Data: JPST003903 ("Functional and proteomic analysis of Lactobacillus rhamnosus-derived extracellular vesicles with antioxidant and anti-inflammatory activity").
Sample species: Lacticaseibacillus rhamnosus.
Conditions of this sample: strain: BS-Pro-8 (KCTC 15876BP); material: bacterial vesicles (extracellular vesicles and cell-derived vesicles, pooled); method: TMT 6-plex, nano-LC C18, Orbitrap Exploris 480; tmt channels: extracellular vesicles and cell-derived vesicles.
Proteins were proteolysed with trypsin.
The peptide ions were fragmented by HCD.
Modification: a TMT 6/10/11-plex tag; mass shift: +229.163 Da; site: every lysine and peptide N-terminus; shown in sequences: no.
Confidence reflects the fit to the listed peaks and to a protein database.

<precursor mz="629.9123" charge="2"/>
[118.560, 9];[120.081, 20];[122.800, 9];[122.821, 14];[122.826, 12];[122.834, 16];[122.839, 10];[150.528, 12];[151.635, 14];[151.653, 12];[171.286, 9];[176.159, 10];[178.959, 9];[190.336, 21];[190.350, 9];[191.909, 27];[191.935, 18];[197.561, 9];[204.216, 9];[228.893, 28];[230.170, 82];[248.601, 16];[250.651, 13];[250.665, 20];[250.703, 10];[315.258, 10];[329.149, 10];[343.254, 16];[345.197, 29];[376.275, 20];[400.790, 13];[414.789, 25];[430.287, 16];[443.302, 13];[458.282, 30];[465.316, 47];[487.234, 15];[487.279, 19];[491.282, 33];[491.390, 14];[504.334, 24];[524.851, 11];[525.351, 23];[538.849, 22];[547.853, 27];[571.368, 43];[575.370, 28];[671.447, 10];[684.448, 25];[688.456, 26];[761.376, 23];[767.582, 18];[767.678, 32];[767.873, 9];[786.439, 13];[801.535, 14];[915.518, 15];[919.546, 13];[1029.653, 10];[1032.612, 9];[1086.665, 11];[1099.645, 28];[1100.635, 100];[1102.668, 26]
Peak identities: 376.28 is y1+ +K, 504.33 is y3+ +GA, 575.37 is y4+ +A, 688.46 is y5+ +I, 801.54 is y6+ +I, 345.20 is b1+ +D, 458.28 is b2+ +L, 571.37 is b3+ +I, 684.45 is b4+ +I, 430.29 is a2+, 230.17 is tag ion
First choice: DLIIAGAK (confidence 0.99)
Formula: C52[13C]8H105N11[15N]2O15
Calculated mass: 1257.8062 Da
Error: +3.0 ppm
Share of listed intensity explained: 26%